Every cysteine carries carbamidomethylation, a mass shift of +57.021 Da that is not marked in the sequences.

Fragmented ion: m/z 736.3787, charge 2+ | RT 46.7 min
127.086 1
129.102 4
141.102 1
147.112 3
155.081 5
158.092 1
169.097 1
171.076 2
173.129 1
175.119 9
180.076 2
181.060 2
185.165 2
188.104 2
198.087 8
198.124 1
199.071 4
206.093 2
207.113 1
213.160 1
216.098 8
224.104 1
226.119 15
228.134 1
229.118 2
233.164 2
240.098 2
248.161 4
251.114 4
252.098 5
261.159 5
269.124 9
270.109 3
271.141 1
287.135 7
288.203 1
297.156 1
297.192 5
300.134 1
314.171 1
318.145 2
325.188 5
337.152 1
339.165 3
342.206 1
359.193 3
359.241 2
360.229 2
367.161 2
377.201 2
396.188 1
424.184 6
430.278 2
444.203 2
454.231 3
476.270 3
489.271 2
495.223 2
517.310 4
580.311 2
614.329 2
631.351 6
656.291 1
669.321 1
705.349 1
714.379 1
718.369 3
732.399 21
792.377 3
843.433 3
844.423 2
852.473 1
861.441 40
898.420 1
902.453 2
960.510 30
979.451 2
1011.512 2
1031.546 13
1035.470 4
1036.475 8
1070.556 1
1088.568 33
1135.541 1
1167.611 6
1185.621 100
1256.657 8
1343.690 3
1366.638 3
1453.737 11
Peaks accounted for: y1 at 175.119; y2 at 288.203; y3 at 359.241; y4 at 430.278; y5 at 517.310; y6 at 631.351; y7 at 732.399; y8 at 861.441; y9 at 960.510; y10 at 1031.546; y11 at 1088.568; y12 at 1185.621; y13 at 1256.657; y14 at 1343.690; b2 at 216.098; b3 at 287.135; y1-NH3 at 158.092; y6-NH3 at 614.329; y8-H2O at 843.433; y8-NH3 at 844.423; y11-H2O at 1070.556; y12-H2O at 1167.611; b2-H2O at 198.087; b2-NH3 at 199.071; b3-H2O at 269.124; b3-NH3 at 270.109; b4-NH3 at 367.161; b5-NH3 at 424.184; b6-NH3 at 495.223; a2 at 188.104; int(PG-CO) at 127.086; int(AP-CO) at 141.102; int(PG) at 155.081; int(AP) at 169.097; int(APG) at 226.119; int(GAV) at 228.134; int(VE) at 229.118; int(APGA) at 297.156; int(PGAV) at 325.188; int(PGAVE) at 454.231
Call: QSAPGAVETNSAALR
Probability correct: 99%
Alternative assignments: nothing close
Formula: C60H102N20O23
Calculated monoisotopic mass: 1470.7427 Da
Intensity explained: 76%
Bond coverage: 14 of 14
Order not shown by the fragments: none

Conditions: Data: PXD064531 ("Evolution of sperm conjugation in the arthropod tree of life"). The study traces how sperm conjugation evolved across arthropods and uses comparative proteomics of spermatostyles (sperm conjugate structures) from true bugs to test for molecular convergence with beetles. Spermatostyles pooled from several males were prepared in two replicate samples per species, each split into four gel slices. Digestion was done with trypsin. Instrument of acquisition: Orbitrap Fusion Lumos.